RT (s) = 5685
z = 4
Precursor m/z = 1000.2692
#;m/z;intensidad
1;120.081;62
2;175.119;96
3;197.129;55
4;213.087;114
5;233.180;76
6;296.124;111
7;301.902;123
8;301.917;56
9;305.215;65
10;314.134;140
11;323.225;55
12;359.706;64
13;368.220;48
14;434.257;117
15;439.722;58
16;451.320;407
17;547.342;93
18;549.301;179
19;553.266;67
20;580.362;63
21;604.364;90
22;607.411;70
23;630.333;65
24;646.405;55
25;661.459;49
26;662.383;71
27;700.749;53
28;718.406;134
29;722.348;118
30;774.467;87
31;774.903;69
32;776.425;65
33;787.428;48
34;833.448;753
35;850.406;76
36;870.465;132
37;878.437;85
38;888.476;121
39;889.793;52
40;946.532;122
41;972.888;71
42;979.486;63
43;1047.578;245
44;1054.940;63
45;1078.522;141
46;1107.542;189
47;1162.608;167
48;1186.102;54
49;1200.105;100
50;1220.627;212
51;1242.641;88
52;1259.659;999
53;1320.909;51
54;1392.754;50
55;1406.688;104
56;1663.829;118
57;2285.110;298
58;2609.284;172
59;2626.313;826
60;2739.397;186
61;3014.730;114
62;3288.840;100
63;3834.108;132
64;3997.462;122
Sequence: (tmtpro)-EIGNC(cam)TQITNLDLQHNELLDLPDTIGNLSSLSR
Reliability: 0.99
PTMs: a TMTpro tag on the N-terminus and carbamidomethylation on C5
Calculated mass: 3997.0387 Da
Precursor error: +2.2 ppm
Explained intensity: 65%
Bond coverage: 20 of 32
Precursor neutral mass: 3997.048 Da
Residues the ladder does not order: T9-D12, L13-E17, L18-D20, S29-S32
Peaks accounted for:
y1	175.119
PD internal	213.087
PDT-H2O internal	296.124
tag ion	305.215
PDT internal	314.134
b1	434.257
b2	547.342
y5	549.301
b3	604.364
y12++	630.333
y6	662.383
b4	718.406
y7	776.425
y8	833.448
b5	878.437
y9	946.532
b6	979.486
y10	1047.578
b7	1107.542
y11	1162.608
b8	1220.627
y12-NH3	1242.641
y12	1259.659
b12	1663.829
b17	2285.110
b20-NH3	2609.284
b20	2626.313
b21	2739.397

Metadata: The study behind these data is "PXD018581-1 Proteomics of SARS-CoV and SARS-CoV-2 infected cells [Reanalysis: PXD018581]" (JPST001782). Digestion was done with trypsin. For these measurements the instrument was Q Exactive HF-X.